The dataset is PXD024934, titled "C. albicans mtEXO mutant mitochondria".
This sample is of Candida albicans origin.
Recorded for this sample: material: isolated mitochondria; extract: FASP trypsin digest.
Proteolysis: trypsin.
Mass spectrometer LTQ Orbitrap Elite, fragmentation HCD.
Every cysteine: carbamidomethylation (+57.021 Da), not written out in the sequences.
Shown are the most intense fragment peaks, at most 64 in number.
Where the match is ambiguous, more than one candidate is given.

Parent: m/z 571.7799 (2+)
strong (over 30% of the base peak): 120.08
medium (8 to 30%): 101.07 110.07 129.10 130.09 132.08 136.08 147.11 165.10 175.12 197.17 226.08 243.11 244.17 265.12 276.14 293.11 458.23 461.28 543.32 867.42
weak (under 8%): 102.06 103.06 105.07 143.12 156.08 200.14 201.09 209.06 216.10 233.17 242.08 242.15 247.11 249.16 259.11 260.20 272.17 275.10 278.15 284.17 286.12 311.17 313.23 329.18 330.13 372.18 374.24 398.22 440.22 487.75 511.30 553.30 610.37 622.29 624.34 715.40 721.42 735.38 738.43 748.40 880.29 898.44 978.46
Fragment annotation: y1 at 147.11 | y2 at 260.20 | y3 at 374.24 | y4 at 461.28 | y5 at 624.34 | y7 at 867.42 | b2 at 276.14 | y1-H2O at 129.10 | y1-NH3 at 130.09 | y6-H2O at 735.38 | y8-NH3 at 978.46 | b2-NH3 at 259.11 | Imm-Q at 101.07 | Imm-E at 102.06 | Imm-F at 120.08 | Imm-Y at 136.08
Shortlist: {"FQNEYSNIK": 0.99}
Elemental formula: C51H75N13O17
Theoretical neutral mass: 1141.5404 Da
Bonds covered: 6 of 8
From protein: Thioredoxin (TRX1, A0A1D8PU69)
Protein positions: 43-51
Organism: Candida albicans
Stretches of unproven order: F1-Q2, N3-E4
Probable co-eluting peptide: EYIQVINHK, 2+, precursor 572.31. Ions: y2 at 284.17 | b2 at 293.11 | y3 at 398.22 | y4 at 511.30 | y5 at 610.37 | y6 at 738.43